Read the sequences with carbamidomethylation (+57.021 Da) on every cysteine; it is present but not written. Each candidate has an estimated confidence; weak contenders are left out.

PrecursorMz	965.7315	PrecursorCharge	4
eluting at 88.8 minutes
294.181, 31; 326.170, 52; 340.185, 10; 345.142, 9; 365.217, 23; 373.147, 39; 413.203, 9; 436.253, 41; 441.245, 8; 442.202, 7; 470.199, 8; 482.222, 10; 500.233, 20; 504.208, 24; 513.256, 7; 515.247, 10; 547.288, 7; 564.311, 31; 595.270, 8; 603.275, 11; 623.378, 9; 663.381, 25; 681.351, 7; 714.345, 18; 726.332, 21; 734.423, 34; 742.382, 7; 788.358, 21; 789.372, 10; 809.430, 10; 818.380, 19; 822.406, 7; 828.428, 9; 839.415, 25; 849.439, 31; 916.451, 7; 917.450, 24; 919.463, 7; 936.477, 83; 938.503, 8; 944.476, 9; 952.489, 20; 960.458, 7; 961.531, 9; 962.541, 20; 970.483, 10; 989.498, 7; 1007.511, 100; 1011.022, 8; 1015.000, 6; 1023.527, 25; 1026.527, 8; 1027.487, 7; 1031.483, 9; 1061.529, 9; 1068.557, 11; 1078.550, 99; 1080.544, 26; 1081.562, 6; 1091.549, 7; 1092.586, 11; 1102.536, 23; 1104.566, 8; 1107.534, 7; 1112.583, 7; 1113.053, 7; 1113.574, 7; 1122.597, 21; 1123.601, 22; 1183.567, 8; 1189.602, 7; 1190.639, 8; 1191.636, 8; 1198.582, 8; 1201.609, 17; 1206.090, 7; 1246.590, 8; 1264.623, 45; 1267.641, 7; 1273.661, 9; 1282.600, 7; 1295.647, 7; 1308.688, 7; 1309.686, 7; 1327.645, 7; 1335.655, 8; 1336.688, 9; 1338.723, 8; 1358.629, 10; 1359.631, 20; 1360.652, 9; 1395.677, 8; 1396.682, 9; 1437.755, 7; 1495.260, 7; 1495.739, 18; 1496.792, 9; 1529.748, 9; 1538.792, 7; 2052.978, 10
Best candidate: DAWPVESSPELLAVWKPQYDVNAWAASDAVQAAFK
P(correct): 0.99
Modifications: none; Chemical formula: C179H259N43O53; Explained intensity: 51%; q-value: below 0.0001; Protein match: NmrA-like domain-containing protein (PTTT1_LOCUS7629, A0A8J9S3J2); Position in protein: 289-323; Neutral mass: 3858.897 Da
Peak labels: y2+ = 294.181, y3+ = 365.217, y4+ = 436.253, y5+ = 564.311, y6+ = 663.381, y7+ = 734.423, y8+ = 849.439, y9+ = 936.477, y10+ = 1007.511, y11+ = 1078.550, y12+ = 1264.623, y13+ = 1335.655, y21++ = 1183.567, y22+++ = 822.406, b3+ = 373.147, b4+ = 470.199, b13+ = 1395.677, b21++ = 1206.090, y5-NH3+ = 547.288, y9-NH3+ = 919.463, y10-H2O+ = 989.498, y11-NH3+ = 1061.529, y28-NH3++ = 1529.748, b17-H2O++ = 944.476, int PVE = 326.170, int PEL = 340.185, int PVES = 413.203, int PVESS = 500.233, int PQYD = 504.208, int PQYDV = 603.275, b13+ 13C = 1396.682

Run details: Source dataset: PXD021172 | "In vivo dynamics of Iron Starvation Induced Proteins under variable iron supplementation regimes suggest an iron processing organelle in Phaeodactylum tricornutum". Origin (species): Phaeodactylum tricornutum. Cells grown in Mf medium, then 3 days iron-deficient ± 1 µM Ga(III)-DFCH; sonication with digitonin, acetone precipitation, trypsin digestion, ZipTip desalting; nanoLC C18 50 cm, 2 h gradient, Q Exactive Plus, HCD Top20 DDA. The sample: material: cells. The digest was prepared with trypsin. Instrument of acquisition: Q Exactive Plus.